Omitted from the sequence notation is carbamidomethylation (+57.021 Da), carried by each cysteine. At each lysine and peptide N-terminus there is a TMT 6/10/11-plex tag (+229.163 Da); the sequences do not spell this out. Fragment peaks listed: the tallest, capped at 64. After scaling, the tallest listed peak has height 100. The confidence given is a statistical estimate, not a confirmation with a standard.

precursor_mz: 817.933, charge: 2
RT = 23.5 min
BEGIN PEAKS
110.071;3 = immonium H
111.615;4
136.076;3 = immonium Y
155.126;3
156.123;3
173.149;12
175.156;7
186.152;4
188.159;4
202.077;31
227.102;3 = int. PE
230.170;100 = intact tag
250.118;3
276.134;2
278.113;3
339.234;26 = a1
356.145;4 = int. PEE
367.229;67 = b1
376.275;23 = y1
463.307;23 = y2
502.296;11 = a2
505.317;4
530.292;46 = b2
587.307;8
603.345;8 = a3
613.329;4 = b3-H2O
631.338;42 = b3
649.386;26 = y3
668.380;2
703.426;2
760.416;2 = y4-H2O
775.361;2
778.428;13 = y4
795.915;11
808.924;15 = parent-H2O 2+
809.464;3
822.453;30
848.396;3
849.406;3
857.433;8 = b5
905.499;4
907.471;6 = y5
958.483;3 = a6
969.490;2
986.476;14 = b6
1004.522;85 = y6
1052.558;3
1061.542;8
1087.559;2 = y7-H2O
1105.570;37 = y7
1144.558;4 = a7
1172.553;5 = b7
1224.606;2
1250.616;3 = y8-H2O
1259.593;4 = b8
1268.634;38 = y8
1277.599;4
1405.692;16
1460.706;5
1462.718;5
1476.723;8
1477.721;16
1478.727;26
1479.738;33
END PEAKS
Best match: HYTPEEWSK, confident
Molecular formula: C70[13C]8H113N15[15N]2O21; Theoretical neutral mass: 1633.8506 Da; Matched intensity: 69%; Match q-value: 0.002; From protein: GMP reductase (guaC, A0A411DS25); Residues: 78-86

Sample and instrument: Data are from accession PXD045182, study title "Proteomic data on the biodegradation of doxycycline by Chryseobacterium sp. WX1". The sample was taken from Chryseobacterium sp. P567. Proteins were proteolysed with trypsin. Instrument and fragmentation method: Orbitrap Exploris 480, HCD.